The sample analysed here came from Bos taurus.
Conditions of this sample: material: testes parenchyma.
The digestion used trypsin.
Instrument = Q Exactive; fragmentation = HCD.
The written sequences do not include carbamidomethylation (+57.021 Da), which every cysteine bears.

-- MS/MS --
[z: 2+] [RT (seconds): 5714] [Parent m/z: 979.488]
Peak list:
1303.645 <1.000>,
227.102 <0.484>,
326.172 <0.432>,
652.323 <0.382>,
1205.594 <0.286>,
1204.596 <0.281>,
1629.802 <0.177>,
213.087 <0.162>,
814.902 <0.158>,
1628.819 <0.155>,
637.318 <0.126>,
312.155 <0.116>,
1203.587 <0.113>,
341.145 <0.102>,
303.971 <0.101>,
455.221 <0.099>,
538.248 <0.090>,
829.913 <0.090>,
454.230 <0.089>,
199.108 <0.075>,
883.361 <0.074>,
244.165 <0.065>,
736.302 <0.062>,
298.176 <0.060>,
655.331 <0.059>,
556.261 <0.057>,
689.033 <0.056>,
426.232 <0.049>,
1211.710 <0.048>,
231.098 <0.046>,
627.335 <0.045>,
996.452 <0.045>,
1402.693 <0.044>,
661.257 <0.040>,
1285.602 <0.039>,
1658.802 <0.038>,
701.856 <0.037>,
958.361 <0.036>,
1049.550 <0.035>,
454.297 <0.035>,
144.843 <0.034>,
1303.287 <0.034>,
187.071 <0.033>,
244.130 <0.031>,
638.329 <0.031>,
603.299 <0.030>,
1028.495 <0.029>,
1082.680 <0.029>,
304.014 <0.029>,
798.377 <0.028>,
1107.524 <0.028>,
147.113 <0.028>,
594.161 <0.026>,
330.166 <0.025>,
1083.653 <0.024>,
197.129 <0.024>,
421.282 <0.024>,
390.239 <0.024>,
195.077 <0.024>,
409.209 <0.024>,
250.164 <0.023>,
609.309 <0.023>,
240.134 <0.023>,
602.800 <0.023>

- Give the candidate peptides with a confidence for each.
  ETVPEVPPLLFSDEEEK (0.99)

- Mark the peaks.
  147.113 = y1 | 736.302 = y6 | 883.361 = y7 | 996.452 = y8 | 1303.645 = y11 | 652.323 = y11++ | 1402.693 = y12 | 701.856 = y12++ | 1628.819 = y14 | 814.902 = y14++ | 231.098 = b2 | 330.166 = b3 | 556.261 = b5 | 655.331 = b6 | 213.087 = b2-H2O | 312.155 = b3-H2O | 409.209 = b4-H2O | 538.248 = b5-H2O | 637.318 = b6-H2O | 627.335 = a6 | 197.129 = internal VP | 199.108 = internal PE-CO | 227.102 = internal PE | 298.176 = internal TVP | 326.172 = internal VPE | 421.282 = internal PPLL

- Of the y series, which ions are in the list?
  y1, y6, y7, y8, y11, y12 and y14.

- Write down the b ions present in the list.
  b2, b3, b5 and b6.

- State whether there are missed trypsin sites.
  Missed sites: 0.

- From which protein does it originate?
  WASH complex subunit 2A (WASHC2A, F1MTG3), residues 713 to 729.